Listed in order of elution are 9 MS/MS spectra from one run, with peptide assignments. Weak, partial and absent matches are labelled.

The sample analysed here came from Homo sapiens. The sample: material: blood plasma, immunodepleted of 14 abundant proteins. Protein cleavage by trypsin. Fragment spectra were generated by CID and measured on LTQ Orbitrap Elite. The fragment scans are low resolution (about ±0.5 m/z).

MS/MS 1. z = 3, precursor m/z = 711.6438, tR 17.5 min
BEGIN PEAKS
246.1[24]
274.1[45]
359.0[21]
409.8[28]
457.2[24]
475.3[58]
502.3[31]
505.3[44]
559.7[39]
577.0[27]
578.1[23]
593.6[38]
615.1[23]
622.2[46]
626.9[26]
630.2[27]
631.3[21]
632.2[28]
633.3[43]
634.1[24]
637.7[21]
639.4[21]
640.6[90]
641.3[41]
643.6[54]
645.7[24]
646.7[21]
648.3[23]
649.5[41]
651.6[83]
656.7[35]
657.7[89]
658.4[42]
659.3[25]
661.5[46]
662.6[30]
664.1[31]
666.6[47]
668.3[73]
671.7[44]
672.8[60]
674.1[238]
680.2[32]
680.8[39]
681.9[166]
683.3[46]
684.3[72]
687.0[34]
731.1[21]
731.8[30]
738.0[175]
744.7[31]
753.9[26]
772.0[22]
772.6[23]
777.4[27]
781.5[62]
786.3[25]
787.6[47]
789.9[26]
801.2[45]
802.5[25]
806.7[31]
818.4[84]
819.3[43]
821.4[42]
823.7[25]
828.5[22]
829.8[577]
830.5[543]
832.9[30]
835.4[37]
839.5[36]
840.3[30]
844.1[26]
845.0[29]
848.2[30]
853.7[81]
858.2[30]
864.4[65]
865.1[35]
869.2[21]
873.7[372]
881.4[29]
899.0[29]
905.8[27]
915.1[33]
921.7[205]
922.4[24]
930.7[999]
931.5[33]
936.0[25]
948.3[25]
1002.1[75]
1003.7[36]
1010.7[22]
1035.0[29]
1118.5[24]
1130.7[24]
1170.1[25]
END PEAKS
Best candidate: LC(+57.02)NSPSPQMN(+0.98)GKPC(+57.02)EGEAR, probability 0.90
Molecular formula: C84H137N27O32S3
Neutral mass: 2131.910 Da
Annotation: y7 = 818.4, y10 = 1118.5, y13^2 = 738.0, y15^2 = 829.8, y16^2 = 873.7, y17^2 = 930.7, y18^3 = 674.1, b2 = 274.1, b4 = 475.3, y17-H2O^2 or y17-NH3^2 = 921.7, y7+i = 819.3

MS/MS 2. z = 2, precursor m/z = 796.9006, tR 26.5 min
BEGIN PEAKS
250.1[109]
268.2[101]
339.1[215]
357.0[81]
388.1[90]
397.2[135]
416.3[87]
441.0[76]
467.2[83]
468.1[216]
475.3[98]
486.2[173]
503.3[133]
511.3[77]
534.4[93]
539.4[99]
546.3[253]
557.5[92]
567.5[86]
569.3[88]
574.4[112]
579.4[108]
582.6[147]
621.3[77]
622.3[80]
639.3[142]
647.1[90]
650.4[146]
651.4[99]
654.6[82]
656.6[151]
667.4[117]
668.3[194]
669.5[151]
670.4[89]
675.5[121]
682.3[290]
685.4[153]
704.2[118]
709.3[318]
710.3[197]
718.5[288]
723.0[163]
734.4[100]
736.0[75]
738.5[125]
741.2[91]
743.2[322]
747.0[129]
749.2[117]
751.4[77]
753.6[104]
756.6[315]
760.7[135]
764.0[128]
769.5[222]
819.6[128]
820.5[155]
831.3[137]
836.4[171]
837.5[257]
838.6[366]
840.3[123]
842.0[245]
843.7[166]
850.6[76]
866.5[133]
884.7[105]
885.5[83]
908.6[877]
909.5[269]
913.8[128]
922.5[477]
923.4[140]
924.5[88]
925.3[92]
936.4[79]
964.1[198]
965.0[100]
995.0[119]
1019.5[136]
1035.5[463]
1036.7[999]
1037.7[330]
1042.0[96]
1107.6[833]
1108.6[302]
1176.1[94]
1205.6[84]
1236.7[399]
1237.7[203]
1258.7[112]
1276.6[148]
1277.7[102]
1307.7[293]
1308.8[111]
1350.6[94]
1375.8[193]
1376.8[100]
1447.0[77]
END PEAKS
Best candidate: (+27.99)-EKAEAQAQYSAAVAK, probability 0.85
Molecular formula: C68H109N19O25
Neutral mass: 1591.787 Da
Annotation: y6 = 546.3, y7 = 709.3, y8 = 837.5, y9 = 908.6, y10 = 1036.7, y11 = 1107.6, y12 = 1236.7, y13 = 1307.7, y14^2 = 718.5, b4 = 486.2, b6 = 685.4, b7 = 756.6, b11 = 1205.6, b12 = 1276.6, b13 = 1375.8, y8-NH3 = 820.5, b2-H2O = 268.2, b3-H2O = 339.1, b5-H2O = 539.4, b6-H2O = 667.4, b6-NH3 = 668.3, b7-H2O = 738.5, b8-H2O = 866.5, y9+i = 909.5, y10+i = 1037.7, y11+i = 1108.6, y12+i = 1237.7, b12+i = 1277.7, y13+i = 1308.8, b13+i = 1376.8

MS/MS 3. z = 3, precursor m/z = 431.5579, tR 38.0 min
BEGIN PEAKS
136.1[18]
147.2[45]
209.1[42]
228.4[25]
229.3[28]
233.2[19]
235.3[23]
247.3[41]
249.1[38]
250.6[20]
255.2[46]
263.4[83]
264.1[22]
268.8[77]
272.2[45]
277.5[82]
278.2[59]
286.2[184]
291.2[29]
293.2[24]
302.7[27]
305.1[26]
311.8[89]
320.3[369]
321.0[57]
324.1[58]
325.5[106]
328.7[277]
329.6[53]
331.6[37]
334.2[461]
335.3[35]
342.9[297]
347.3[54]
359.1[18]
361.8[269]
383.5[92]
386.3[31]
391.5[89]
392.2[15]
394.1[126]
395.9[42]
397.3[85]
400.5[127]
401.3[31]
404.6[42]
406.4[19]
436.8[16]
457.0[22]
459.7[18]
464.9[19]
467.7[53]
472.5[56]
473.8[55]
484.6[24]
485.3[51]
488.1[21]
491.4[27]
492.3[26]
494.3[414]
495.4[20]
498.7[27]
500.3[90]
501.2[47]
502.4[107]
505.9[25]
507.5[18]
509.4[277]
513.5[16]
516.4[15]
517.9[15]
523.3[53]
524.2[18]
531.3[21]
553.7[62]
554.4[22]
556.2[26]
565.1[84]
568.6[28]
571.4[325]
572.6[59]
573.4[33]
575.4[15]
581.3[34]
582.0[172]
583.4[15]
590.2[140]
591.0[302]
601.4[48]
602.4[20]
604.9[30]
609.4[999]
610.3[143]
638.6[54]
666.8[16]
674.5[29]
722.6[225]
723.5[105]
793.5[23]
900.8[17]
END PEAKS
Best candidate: N(+0.98)RNNALDFVTK, probability 0.70; NRN(+0.98)NALDFVTK, probability 0.10
Neutral mass: 1291.652 Da
Annotation, assuming the first: y1 = 147.2, y3 = 347.3, y4 = 494.3, y5 = 609.4, y6 = 722.6, y6^2 = 361.8, y7 = 793.5, y7^2 = 397.3, b2 = 272.2, b3 = 386.3, b4 = 500.3, b5 = 571.4, b5^2 = 286.2, b6^2 = 342.9, b7^2 = 400.5, y9-H2O^2 = 502.4, b7-H2O^2 = 391.5, b10-H2O^2 = 565.1, y4+i = 495.4, y5+i = 610.3, y6+i = 723.5

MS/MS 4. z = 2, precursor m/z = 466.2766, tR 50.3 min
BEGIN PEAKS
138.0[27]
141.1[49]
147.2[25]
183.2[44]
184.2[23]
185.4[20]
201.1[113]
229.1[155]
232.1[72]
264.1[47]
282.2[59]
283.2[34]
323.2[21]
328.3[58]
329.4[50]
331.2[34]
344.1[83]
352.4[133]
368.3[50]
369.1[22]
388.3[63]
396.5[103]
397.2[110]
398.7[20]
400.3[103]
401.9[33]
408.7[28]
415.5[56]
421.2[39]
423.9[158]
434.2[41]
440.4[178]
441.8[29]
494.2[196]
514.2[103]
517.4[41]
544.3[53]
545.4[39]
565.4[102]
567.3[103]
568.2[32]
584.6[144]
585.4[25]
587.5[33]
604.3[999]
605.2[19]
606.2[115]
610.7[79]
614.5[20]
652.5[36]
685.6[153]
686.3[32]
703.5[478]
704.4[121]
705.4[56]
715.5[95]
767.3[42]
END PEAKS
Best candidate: DLVSELKK, probability 0.99
Molecular formula: C41H74N10O14
Neutral mass: 930.539 Da
Annotation: y1 = 147.2, y3 = 388.3, y4 = 517.4, y5 = 604.3, y6 = 703.5, y6^2 = 352.4, b2 = 229.1, b3 = 328.3, b5 = 544.3, b4-H2O = 397.2, b7-H2O = 767.3, a2 = 201.1, y5+i = 605.2, y6+i = 704.4

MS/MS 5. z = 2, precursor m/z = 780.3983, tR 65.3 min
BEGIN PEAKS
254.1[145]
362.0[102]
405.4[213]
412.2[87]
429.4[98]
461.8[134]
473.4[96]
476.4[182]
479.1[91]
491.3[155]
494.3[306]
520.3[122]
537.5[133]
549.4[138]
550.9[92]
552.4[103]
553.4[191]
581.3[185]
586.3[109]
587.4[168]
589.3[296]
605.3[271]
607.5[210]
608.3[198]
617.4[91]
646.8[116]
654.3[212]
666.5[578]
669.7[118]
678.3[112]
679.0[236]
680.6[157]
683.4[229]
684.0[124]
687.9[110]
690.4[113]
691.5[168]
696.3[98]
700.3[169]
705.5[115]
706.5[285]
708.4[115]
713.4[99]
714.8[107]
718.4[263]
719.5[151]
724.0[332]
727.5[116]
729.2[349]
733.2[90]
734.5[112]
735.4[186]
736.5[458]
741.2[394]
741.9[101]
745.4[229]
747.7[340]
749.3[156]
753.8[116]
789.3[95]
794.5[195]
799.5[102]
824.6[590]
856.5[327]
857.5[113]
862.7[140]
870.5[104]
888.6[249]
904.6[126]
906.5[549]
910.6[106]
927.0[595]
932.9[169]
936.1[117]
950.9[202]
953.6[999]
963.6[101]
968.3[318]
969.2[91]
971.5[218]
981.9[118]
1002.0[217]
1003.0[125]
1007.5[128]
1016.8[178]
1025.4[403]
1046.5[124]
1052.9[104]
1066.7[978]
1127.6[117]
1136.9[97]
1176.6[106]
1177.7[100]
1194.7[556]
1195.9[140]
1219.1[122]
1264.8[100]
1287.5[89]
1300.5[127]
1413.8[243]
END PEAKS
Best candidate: LN(+0.98)HQLEGLTFQMK, probability 0.95
Molecular formula: C69H110N18O21S
Neutral mass: 1558.782 Da
Annotation: y4 = 553.4, y5 = 654.3, y7 = 824.6, y8 = 953.6, y9 = 1066.7, y10 = 1194.7, y11^2 = 666.5, y12^2 = 724.0, b4 = 494.3, b5 = 607.5, b6 = 736.5, b8 = 906.5, b9 = 1007.5, b12 = 1413.8, b4-H2O = 476.4, b5-H2O = 589.3, b6-H2O = 718.4, b8-H2O = 888.6, b11-H2O = 1264.8, y10+i = 1195.9

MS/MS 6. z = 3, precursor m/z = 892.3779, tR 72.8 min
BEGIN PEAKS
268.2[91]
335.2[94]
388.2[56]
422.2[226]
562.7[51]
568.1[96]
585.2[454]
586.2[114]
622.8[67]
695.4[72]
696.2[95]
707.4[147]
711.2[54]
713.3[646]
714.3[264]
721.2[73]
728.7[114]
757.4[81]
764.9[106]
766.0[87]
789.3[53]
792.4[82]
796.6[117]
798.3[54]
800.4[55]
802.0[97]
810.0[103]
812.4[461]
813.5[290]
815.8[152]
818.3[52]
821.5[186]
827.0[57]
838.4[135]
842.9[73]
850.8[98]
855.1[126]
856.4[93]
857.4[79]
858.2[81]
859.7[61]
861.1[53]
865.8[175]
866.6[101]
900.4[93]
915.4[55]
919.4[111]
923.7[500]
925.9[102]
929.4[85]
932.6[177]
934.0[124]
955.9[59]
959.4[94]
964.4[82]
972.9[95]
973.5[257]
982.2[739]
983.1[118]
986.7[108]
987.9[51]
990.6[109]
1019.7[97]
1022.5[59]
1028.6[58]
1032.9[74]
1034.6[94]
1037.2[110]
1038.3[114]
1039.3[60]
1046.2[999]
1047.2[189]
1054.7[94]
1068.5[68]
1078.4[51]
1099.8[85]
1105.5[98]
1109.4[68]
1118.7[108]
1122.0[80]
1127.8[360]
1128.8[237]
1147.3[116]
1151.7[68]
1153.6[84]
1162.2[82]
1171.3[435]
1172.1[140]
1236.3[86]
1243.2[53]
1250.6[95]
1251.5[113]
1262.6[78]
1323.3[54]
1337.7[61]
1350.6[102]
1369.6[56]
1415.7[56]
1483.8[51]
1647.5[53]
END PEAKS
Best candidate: GNDDHWIVD(-18.01)TDYDTYAVQYSC(+57.02)R, probability 0.45; GNDDHWIVDTD(-18.01)YDTYAVQYSC(+57.02)R, probability 0.20; GND(-18.01)DHWIVDTDYDTYAVQYSC(+57.02)R, probability 0.05; GNDD(-18.01)HWIVDTDYDTYAVQYSC(+57.02)R, probability 0.05
Neutral mass: 2674.112 Da
Annotation, assuming the first: y2 = 335.2, y3 = 422.2, y4 = 585.2, y5 = 713.3, y6 = 812.4, y10 = 1262.6, y13^2 = 821.5, b7 = 838.4, b11 = 1250.6, b12^2 = 707.4, b13^2 = 764.9, b14^2 = 815.8, b16^2 = 932.6, b17^2 = 982.2, b18^2 = 1046.2, b19^2 = 1127.8, b20^2 = 1171.3, y5-NH3 = 696.2, b17-H2O^2 = 972.9, b20-H2O^2 = 1162.2, b10^2 or y4-NH3 = 568.1, b8-H2O or y15^2 = 919.4, y4+i = 586.2, y5+i = 714.3, y6+i = 813.5

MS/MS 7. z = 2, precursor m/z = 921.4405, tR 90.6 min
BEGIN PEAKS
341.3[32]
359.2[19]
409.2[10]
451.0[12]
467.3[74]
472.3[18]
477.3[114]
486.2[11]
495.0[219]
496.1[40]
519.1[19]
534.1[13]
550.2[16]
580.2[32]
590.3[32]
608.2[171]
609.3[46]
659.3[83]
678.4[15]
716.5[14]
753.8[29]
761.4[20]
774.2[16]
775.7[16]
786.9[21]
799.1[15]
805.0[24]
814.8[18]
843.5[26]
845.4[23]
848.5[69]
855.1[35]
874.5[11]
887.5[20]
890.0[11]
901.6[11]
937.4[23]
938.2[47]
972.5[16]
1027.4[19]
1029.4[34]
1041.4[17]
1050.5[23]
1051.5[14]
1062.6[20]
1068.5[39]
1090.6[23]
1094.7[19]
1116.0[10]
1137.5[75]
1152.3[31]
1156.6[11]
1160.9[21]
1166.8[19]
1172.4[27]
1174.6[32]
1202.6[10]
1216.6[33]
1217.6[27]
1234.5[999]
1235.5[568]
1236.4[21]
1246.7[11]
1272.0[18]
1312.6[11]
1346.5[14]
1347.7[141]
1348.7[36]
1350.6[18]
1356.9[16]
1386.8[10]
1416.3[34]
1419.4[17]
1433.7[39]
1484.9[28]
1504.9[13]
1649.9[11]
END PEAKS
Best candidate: (+27.99)-ELSHLPSLYDYSAYR, probability 0.80; ELS(+27.99)HLPSLYDYSAYR, probability 0.10
Neutral mass: 1840.866 Da
Annotation, assuming the first: y5 = 659.3, y7 = 937.4, y9 = 1137.5, y10 = 1234.5, y11 = 1347.7, b4 = 495.0, b5 = 608.2, b9 = 1068.5, b12 = 1433.7, y10-H2O = 1216.6, b4-H2O = 477.3, b5-H2O = 590.3, a4 = 467.3, a5 = 580.2, b5+i = 609.3, y10+i = 1235.5, y11+i = 1348.7

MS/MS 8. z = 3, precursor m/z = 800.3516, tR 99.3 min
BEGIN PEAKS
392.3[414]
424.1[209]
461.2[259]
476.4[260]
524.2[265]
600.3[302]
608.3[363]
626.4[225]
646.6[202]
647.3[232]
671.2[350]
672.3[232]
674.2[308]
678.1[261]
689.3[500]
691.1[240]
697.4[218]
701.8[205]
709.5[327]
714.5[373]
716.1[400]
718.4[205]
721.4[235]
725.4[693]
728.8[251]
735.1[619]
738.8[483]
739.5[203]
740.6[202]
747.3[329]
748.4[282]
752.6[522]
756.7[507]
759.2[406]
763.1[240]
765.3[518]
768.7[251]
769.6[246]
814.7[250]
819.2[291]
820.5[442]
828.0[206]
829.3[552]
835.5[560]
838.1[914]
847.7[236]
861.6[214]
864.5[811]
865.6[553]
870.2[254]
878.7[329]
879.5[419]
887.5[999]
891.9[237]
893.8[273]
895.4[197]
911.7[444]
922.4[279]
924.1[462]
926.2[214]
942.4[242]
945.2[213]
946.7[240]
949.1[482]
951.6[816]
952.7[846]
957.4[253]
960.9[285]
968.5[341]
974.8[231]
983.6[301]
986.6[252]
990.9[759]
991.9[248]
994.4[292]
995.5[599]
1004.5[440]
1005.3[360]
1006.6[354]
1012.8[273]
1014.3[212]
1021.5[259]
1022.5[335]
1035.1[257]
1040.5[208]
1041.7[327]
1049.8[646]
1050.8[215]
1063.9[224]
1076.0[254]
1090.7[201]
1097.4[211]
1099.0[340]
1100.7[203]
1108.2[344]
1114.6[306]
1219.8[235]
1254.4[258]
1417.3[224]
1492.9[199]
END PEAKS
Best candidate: (+27.99)-SYLSM(+15.99)VGSC(+57.02)C(+57.02)TSASPTVC(+57.02)FLK, probability 0.35
Neutral mass: 2398.033 Da
Annotation: y7 = 864.5, y8 = 951.6, y8^2 = 476.4, y9 = 1022.5, y15^2 = 838.1, y16^2 = 887.5, y17^2 = 960.9, y18^2 = 1004.5, b3 = 392.3, b5 = 626.4, b6 = 725.4, b12^2 = 689.3, b14^2 = 768.7, b4-H2O = 461.2, b13-H2O^2 = 716.1, a6 = 697.4, y7+i = 865.6

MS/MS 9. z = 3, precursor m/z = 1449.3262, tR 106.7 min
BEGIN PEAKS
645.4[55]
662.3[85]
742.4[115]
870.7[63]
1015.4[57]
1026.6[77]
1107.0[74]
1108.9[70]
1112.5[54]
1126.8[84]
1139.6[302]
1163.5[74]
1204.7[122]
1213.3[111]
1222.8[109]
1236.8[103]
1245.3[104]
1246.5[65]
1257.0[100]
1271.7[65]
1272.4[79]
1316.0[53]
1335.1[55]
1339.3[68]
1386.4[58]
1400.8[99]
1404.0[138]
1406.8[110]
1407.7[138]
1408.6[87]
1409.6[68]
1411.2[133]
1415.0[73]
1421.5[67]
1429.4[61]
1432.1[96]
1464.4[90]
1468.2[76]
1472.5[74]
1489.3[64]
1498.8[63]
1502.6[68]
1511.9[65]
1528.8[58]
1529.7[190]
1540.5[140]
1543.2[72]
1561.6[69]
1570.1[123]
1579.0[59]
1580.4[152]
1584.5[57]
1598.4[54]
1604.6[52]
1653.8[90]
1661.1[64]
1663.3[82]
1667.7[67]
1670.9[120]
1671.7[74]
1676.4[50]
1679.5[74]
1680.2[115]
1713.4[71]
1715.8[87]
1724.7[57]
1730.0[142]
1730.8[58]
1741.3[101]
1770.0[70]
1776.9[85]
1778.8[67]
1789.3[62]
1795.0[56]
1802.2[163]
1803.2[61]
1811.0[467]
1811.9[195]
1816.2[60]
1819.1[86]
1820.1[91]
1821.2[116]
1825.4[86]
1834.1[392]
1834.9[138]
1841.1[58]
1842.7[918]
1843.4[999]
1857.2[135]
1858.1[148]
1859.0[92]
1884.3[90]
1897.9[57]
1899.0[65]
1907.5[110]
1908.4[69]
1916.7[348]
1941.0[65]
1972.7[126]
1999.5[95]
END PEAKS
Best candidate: DTANLFPQTSLTLHMWPDTEGTFN(+0.98)VEC(+57.02)LTTDHYTGGM(+15.99)K, probability 0.40; DTANLFPQTSLTLHMWPDTEGTFNVEC(+57.02)LTTDHYTGGM(+15.99)K picked at isotope +1, probability 0.25
Neutral mass: 4344.957 Da
Annotation, assuming the first: y13 = 1528.8, y20^2 = 1139.6, y24^2 = 1404.0, y25^2 = 1472.5, y29^2 = 1680.2, y32^2 = 1842.7, y33^2 = 1916.7, y37^3 = 1411.2, b6 = 662.3, b15 = 1670.9, y15-H2O = 1724.7, y22-H2O^2 = 1236.8, y32-H2O^2 = 1834.1, y33-H2O^2 = 1907.5, b7-NH3 = 742.4, b12-H2O = 1271.7, b15-NH3 = 1653.8, b25-H2O^2 or b37^3 = 1400.8, y34^2 or y17-H2O = 1972.7, b15+i = 1671.7